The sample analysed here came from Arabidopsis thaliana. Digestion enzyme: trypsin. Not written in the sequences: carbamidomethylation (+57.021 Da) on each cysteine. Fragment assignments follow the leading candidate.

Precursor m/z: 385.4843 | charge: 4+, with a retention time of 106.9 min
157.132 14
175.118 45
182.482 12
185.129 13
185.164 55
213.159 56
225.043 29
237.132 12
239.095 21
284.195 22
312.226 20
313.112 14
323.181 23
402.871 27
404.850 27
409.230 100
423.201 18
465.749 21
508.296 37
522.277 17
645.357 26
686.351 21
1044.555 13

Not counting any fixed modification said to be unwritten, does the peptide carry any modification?
Negative.

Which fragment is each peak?
157.132 LA-CO internal; 175.118 y1; 185.129 LA internal; 185.164 a2; 213.159 b2; 237.132 HV internal; 284.195 VLA internal; 312.226 b3; 323.181 y5 2+; 409.230 y3; 465.749 y8 2+; 508.296 y4; 645.357 y5

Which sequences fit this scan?
VLVLALGDLHVPHR (99%)

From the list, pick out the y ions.
y1, y3, y4, y5 and y8.